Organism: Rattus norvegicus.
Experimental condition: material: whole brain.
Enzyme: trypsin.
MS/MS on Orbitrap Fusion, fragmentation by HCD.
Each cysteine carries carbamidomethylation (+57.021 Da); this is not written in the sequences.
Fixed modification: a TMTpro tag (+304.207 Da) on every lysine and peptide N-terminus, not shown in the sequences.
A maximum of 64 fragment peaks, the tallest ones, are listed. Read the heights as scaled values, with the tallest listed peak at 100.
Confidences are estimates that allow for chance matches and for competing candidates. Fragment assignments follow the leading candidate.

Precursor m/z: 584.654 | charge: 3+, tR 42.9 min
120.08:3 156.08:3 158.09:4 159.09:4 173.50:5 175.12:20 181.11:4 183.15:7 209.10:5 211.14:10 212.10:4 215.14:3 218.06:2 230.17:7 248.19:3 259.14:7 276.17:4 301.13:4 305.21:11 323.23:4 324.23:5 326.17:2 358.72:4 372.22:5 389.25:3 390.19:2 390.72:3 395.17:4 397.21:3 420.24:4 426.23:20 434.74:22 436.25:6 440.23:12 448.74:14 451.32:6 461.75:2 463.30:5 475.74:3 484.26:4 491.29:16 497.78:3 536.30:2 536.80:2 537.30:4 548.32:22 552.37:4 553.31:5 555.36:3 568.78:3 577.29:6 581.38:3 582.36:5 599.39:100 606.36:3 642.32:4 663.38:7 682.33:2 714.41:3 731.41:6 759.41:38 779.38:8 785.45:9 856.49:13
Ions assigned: 175.12 y1, 276.17 y2, 389.25 y3, 599.39 y5, 714.41 y6, 785.45 y7, 856.49 y8, 491.29 b1, 548.32 b2, 759.41 b4, 448.74 b5++, 484.26 b6++, 577.29 b8++, 158.09 y1-NH3, 259.14 y2-NH3, 372.22 y3-NH3, 581.38 y5-H2O, 582.36 y5-NH3, 440.23 b5-NH3++, 475.74 b6-NH3++, 568.78 b8-NH3++, 463.30 a1, 731.41 a4, 181.11 int. HA-CO, 183.15 int. PI-CO, 209.10 int. HA, 211.14 int. PI, 212.10 int. PN, 215.14 int. IT, 324.23 int. PII, 326.17 int. DPI, 395.17 int. HAAD, 397.21 int. ADPI, 159.09 imm(W), 305.21 intact tag
Best hit: WGPNHAADPIITR
Certainty: very high, 99%
Mods: only the fixed ones
Chemical formula: C73[13C]7H123N21[15N]2O21
Monoisotopic mass: 1750.9439 Da
Intensity explained: 71%
Cleavages seen: 10 of 12